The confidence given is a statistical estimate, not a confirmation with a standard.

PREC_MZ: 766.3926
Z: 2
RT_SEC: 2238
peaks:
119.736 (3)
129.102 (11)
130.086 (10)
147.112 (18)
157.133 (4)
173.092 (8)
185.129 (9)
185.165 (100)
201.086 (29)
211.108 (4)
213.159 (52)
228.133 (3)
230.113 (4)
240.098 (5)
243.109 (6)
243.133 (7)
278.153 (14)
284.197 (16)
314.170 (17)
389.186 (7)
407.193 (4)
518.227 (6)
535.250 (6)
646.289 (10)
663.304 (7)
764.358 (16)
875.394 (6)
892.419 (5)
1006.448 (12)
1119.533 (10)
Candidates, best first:
* VIAELNQTQQEMK | 99%
Modifications: none; Share of listed intensity explained: 97%; Cleavages seen: 11 of 12; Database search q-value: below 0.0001; Taxon: Priestia megaterium; Neutral mass: 1530.771 Da; Order not fixed by the main ion series: V1-I2
Fragment ions:
y1-H2O	129.102
y1-NH3	130.086
y1	147.112
internal-IA-CO	157.133
internal-AE-CO	173.092
internal-IA	185.129
a2	185.165
internal-AE	201.086
b2	213.159
internal-LN	228.133
internal-QT	230.113
internal-NQ	243.109
internal-EL	243.133
y2	278.153
b3	284.197
internal-IAE	314.170
y3-H2O	389.186
y3	407.193
y4-NH3	518.227
y4	535.250
y5-NH3	646.289
y5	663.304
y6	764.358
y7-NH3	875.394
y7	892.419
y8	1006.448
y9	1119.533

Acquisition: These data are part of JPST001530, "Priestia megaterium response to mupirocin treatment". Source organism: Priestia megaterium NBRC 15308 = ATCC 14581. Conditions of this sample: strain: NBRC 15308 (ATCC 14581). Digestion protease: trypsin. The experiment used Q Exactive as its mass spectrometer.